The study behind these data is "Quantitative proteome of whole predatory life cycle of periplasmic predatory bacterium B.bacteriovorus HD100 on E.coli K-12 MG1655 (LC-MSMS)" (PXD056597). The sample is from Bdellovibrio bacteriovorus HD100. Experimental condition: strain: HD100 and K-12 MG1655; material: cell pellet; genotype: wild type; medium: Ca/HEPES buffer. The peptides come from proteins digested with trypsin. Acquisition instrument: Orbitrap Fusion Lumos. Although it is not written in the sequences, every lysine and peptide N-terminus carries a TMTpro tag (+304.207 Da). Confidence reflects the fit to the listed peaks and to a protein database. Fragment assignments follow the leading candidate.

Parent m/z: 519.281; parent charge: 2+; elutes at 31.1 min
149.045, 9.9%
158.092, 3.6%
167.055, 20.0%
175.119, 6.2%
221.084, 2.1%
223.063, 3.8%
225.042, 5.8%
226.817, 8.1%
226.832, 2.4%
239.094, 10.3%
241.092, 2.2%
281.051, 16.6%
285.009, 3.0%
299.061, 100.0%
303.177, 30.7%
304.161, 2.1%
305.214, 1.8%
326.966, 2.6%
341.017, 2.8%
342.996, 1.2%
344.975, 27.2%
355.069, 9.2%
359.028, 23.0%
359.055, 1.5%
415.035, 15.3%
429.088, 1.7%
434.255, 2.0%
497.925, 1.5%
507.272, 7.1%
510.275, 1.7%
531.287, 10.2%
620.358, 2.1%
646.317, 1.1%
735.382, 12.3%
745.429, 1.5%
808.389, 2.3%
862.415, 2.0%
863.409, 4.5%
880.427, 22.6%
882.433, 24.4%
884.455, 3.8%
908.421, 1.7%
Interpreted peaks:
- y3, 303.177
- b4, 735.382
- y5, 531.287
- b2, 507.272
- y1, 175.119
- y1-NH3, 158.092
- b3, 620.358
- intact tag, 305.214
- precursor-H2O(2+), 510.275
- y6, 646.317
Best candidate: SDLDAGR (99%)
Backbone bonds with an ion: 5 of 6
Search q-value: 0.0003
Protein: Lipoprotein (Bd0813, Q6MPN5)
Location: 200-206
Species: Bdellovibrio bacteriovorus